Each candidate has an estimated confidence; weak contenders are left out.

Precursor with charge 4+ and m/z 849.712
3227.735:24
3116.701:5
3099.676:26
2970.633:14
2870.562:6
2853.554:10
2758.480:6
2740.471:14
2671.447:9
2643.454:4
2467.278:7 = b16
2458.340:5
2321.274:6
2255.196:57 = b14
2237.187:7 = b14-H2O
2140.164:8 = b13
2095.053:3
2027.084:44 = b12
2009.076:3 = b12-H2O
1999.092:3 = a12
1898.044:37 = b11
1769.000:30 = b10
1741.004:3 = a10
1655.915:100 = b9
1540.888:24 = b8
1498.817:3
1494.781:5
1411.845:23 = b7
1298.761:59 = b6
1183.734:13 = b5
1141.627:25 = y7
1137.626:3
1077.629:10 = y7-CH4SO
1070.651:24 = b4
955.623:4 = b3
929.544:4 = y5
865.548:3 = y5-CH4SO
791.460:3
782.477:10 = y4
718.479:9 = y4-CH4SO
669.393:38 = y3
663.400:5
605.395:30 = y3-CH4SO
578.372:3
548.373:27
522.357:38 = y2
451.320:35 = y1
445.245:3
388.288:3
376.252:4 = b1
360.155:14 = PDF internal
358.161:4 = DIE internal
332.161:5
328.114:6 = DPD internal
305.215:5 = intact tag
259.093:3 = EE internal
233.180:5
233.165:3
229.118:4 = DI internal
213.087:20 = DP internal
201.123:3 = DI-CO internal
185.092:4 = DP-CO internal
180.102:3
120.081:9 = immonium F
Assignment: [TMTpro]-AFK[TMTpro]DIDIEDLEELDPDFIM[Oxidation]AK[TMTpro]
ID confidence: secure
PTMs: a TMTpro tag on the N-terminus, a TMTpro tag on K3, oxidation on M19 and a TMTpro tag on K21
Monoisotopic mass: 3394.8040 Da
Explained intensity: 78%
Backbone bonds with an ion: 18 of 20
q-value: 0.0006
Order taken from the database: F2-K3, P15-D16

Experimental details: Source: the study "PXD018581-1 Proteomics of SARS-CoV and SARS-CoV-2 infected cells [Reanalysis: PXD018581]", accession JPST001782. Experimental condition: organism: Homo sapiens; strain: H1299; material: cells. The digestion used trypsin. Instrument | Q Exactive HF-X.